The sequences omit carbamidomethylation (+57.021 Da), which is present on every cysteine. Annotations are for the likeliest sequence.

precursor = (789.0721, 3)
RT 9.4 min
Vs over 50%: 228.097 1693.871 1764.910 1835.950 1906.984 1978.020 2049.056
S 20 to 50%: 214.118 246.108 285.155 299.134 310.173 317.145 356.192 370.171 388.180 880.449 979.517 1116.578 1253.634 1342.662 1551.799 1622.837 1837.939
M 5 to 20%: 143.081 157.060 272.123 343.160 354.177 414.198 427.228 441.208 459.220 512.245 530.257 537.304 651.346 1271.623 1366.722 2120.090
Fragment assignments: 310.173 (y2), 537.304 (y5), 651.346 (y6), 880.449 (y8), 979.517 (y9), 1116.578 (y10), 1253.634 (y11), 1366.722 (y12), 1551.799 (y14), 1622.837 (y15), 1693.871 (y16), 1764.910 (y17), 1835.950 (y18), 1906.984 (y19), 1978.020 (y20), 2049.056 (y21), 2120.090 (y22), 246.108 (b3), 317.145 (b4), 388.180 (b5), 459.220 (b6), 530.257 (b7), 157.060 (b2-H2O), 228.097 (b3-H2O), 299.134 (b4-H2O), 370.171 (b5-H2O), 441.208 (b6-H2O), 512.245 (b7-H2O), 143.081 (AA internal), 214.118 (AAA internal), 285.155 (AAAA internal)
Assignment: SSAAAAAAAAAGQIHHVTQNGGLYK
Posterior probability: 99%
Other contenders: none in contention
Calculated monoisotopic mass: 2364.1935 Da; Precursor mass error: +0.4 ppm; Cleavages seen: 17 of 24; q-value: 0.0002; Neutral mass: 2364.194 Da; Stretches of unproven order: S1-A3, G12-Q13, T18-Q19, G21-L23, Y24-K25

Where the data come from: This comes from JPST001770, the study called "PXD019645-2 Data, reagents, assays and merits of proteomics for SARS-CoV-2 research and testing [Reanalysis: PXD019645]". Digestion enzyme: trypsin. The experiment used Orbitrap Fusion Lumos as its mass spectrometer.